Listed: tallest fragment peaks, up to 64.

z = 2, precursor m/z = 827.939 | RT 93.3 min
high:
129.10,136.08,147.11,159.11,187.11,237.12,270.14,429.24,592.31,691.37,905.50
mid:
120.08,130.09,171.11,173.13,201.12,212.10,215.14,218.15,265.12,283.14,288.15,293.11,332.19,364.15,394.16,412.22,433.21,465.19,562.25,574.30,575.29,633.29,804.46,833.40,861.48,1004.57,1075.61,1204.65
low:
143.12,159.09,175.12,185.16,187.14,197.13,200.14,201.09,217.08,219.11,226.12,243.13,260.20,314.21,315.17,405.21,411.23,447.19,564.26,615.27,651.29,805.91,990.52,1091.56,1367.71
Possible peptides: {"SVTYEAVTLVYPNAK": "confident"}
PTMs: none
Molecular formula: C76H119N17O24
Calculated monoisotopic mass: 1653.8614 Da
Matched intensity: 87%
Bond coverage: 13 of 14
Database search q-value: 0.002
Precursor neutral mass: 1653.863 Da
Peptide ends: one end was not made by the enzyme
Order not fixed by the main ion series: S1-V2
Fragment ions:
129.10 → y1-H2O+
130.09 → y1-NH3+
136.08 → imm(Y)
143.12 → int. AV-CO
147.11 → y1+
159.11 → a2+
171.11 → int. AV
187.11 → b2+
187.14 → int. TL-CO
197.13 → int. TL-H2O
200.14 → y2-H2O+
201.09 → int. EA
201.12 → y2-NH3+
212.10 → int. PN
215.14 → int. TL
218.15 → y2+
237.12 → int. TY-CO
265.12 → int. TY
270.14 → b3-H2O+
283.14 → int. PNA
288.15 → b3+
293.11 → int. YE
314.21 → int. VTL
315.17 → y3-NH3+
332.19 → y3+
364.15 → int. YEA
394.16 → int. TYE
411.23 → y4-H2O+
412.22 → y4-NH3+
429.24 → y4+
433.21 → b4-H2O+
465.19 → int. TYEA
562.25 → b5-H2O+
592.31 → y5+
633.29 → b6-H2O+
651.29 → b6+
691.37 → y6+
804.46 → y7+
833.40 → b8-H2O+
905.50 → y8+
1004.57 → y9+
1075.61 → y10+
1204.65 → y11+
1367.71 → y12+

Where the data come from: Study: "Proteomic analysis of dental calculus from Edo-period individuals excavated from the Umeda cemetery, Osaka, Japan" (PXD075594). The digest was prepared with trypsin. Data were collected with HCD fragmentation on Q Exactive Plus.